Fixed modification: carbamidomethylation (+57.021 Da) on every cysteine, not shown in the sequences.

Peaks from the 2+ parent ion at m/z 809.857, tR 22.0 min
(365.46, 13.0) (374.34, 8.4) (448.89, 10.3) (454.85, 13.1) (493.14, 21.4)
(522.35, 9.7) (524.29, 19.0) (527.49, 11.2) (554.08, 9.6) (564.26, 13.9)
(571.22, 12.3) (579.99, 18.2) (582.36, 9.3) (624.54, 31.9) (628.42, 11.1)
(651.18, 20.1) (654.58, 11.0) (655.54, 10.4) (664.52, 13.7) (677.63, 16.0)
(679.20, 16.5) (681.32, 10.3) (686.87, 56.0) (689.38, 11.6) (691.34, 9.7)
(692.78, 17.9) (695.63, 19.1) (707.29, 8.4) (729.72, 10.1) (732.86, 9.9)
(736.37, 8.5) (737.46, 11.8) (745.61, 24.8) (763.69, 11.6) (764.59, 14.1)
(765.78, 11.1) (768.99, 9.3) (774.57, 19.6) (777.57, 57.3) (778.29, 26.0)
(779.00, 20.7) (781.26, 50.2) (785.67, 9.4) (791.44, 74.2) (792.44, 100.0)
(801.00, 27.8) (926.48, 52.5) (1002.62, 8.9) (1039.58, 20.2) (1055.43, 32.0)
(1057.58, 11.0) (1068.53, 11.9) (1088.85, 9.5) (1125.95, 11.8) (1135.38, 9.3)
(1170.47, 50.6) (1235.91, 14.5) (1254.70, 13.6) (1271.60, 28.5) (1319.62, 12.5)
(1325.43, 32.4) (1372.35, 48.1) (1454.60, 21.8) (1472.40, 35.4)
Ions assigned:
  493.14 y4
  564.26 b5
  579.99 y5
  651.18 y6
  686.87 y12^2
  736.37 y13^2
  801.00 p-H2O^2
  926.48 y8
  1055.43 y9
  1170.47 y10
  1271.60 y11
  1325.43 b12
  1372.35 y12
  1454.60 b13-H2O or y13-NH3
  1472.40 b13
First choice: FVTTDECDASQAFK, 0.99
Modified residues: only the fixed ones
Formula: C69H103N17O26S
Intensity explained: 35%

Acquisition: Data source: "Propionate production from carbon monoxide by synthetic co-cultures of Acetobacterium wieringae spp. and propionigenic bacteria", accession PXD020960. Organisms in this study: Acetobacterium wieringae and Anaerotignum neopropionicum DSM 3847. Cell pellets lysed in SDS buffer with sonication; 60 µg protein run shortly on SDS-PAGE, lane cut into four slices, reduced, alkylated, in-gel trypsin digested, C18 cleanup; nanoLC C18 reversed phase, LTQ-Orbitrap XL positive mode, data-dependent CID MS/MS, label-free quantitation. Peptides were produced with trypsin as the protease. How were the ions fragmented? By CID. Expect fragment mass errors of up to 0.5 m/z.